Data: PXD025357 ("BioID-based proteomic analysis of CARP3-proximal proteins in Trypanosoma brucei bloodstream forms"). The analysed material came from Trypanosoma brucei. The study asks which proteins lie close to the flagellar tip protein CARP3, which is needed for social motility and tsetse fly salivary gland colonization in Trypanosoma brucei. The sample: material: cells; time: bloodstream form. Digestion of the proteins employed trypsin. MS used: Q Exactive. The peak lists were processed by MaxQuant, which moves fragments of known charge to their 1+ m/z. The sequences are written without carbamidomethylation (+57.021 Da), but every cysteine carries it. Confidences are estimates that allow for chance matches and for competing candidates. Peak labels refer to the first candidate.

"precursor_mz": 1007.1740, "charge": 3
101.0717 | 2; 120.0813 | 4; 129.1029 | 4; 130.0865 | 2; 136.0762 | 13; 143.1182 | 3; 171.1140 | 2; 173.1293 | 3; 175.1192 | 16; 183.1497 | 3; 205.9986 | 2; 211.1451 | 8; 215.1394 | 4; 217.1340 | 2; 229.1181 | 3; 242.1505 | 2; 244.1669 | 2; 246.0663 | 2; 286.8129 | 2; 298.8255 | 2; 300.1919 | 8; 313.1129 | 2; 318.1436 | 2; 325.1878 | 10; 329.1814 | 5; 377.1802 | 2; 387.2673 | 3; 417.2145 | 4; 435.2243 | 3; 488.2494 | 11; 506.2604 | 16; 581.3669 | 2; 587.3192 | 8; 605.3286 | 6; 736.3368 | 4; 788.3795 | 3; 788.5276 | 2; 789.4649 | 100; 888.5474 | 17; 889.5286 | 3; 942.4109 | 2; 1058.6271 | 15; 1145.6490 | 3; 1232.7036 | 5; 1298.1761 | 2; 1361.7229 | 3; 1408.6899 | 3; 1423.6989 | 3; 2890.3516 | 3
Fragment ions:
m/z 175.12: y1
m/z 387.27: y3
m/z 789.46: y7
m/z 888.55: y8
m/z 1058.63: y10
m/z 1145.65: y11
m/z 1232.70: y12
m/z 1361.72: y13
m/z 171.11: b2
m/z 242.15: b3
m/z 506.26: b5
m/z 605.33: b6
m/z 325.19: b4-H2O
m/z 488.25: b5-H2O
m/z 587.32: b6-H2O
m/z 143.12: a2
m/z 377.18: int. NYV
m/z 435.22: int. VATY
m/z 120.08: immonium F
m/z 136.08: immonium Y
Peptide call: AVATYVPFMNYVAACESSGLVPSAFLVR 90%
Modifications: only the fixed ones | Chemical formula: C138H211N33O39S2 | Calculated monoisotopic mass: 3018.4983 Da | Explained intensity: 73% | Cleavages seen: 12 of 27 | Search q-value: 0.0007 | Protein match: Uncharacterized protein (Tb10.389.1320, Q389A2) | Residues: 28-55 | Measured neutral mass: 3018.500 Da | Order taken from the database: A1-V2, T4-Y5, P7-C15, G19-L20, P22-F25, L26-V27